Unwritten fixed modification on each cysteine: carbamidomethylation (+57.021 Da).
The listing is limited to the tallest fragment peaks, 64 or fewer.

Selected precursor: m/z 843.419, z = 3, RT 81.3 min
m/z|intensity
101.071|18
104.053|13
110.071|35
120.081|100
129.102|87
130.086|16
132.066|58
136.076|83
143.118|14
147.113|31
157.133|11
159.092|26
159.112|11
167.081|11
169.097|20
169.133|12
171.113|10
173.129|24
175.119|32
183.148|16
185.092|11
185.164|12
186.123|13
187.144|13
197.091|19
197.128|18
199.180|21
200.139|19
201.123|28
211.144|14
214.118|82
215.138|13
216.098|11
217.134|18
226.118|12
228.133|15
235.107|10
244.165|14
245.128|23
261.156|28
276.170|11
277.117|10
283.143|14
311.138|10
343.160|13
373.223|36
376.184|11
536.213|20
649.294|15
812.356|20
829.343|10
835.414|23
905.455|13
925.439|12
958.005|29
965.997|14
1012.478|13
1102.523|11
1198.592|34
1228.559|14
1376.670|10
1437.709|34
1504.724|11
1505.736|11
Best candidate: VNIDFEPFKPINTSLYLCDNK at M+1 (0.45) / VNIDFEPFKPIN(+0.98)TSLYLCDNK (0.20) / another sequence or form (0.35)
Measured neutral mass: 2527.235 Da (M+1 peak)
Fragment matches for the leading candidate:
m/z 120.08: F immonium
m/z 129.10: y1-H2O
m/z 130.09: y1-NH3
m/z 136.08: Y immonium
m/z 147.11: y1
m/z 186.12: a2
m/z 197.09: b2-NH3
m/z 214.12: b2
m/z 261.16: y2
m/z 343.16: internal NID
m/z 373.22: internal PFK
m/z 376.18: y3
m/z 536.21: y4
m/z 649.29: y5
m/z 812.36: y6
m/z 905.46: y15++
m/z 925.44: y7
m/z 1012.48: y8
m/z 1437.71: y12

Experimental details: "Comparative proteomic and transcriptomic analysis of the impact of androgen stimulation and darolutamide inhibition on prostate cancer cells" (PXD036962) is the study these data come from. Sample species: Homo sapiens. Sample conditions: strain: VCaP; material: prostate cancer cell line. Protease for the digest: trypsin. Spectra from Q Exactive Plus, fragmentation method HCD.